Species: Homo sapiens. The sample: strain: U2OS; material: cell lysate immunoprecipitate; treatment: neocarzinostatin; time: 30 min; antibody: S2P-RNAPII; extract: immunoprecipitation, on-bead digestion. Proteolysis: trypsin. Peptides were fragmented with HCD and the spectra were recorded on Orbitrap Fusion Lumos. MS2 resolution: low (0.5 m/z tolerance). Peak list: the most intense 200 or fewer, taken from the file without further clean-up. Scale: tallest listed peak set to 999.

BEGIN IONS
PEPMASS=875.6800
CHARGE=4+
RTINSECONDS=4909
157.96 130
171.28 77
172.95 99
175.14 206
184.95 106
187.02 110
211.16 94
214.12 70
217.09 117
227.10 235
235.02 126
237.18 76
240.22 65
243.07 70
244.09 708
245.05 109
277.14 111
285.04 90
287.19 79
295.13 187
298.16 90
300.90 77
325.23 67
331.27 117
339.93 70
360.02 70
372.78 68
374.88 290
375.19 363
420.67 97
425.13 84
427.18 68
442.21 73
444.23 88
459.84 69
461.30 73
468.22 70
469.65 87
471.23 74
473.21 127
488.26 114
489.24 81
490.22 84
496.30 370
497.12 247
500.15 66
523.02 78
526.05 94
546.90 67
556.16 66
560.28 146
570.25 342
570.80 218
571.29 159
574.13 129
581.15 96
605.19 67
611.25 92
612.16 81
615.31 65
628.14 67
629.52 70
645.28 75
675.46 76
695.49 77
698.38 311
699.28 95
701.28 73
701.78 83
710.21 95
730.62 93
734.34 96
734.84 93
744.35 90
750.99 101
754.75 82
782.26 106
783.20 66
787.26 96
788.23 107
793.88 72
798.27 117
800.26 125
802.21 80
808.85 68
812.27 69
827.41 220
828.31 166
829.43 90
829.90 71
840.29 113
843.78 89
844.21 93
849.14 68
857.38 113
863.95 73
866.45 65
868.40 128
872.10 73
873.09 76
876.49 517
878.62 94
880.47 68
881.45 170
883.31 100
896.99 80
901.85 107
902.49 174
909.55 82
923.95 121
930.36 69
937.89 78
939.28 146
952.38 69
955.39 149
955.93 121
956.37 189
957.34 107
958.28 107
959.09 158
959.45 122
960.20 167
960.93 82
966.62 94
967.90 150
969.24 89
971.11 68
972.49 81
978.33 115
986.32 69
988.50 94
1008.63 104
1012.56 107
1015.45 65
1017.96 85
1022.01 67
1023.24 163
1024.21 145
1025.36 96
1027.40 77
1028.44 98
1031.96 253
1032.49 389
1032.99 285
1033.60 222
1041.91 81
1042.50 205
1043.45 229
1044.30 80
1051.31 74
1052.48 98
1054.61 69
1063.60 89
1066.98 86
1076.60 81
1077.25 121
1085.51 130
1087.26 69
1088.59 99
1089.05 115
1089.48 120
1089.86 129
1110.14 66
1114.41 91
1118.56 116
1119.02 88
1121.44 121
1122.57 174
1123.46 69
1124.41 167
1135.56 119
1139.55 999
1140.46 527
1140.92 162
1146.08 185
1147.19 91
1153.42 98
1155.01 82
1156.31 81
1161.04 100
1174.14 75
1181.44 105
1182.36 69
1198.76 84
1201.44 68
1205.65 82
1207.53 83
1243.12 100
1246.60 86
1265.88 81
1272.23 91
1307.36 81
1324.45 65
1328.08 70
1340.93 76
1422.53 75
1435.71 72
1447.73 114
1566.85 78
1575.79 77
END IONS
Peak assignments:
  175.14 y1
  227.10 b2-NH3
  244.09 b2
  372.78 b7(2+)
  375.19 b3
  471.23 b4-NH3
  488.26 b4
  496.30 y4
  570.25 y10(2+)
  611.25 y5
  698.38 y6
  699.28 y6 13C
  744.35 b7
  827.41 y7
  880.47 b15(2+)
  923.95 b16(2+)
  952.38 y17(2+)
  955.39 y8
  1032.49 b18(2+)
  1042.50 y9
  1085.51 b10
  1088.59 b19(2+)
  1122.57 y10-NH3
  1123.46 y10-NH3 13C
  1139.55 y10
  1140.46 y10 13C
  1181.44 b21(2+)
  1198.76 b11
  1566.85 y14
Putative peptide: DQMIKGAIEVLIREYSSELNAPSQESDSHPR (99%)
Modifications: none
Share of listed intensity explained: 27%
Source protein: RNA-binding protein 25 (RBM25, P49756)
Position in protein: 204-234
Species: Homo sapiens
Precursor neutral mass: 3498.691 Da
Order not fixed by the main ion series: D1-Q2, K5-A7, I8-V10, I12-E14, N20-A21, S28-P30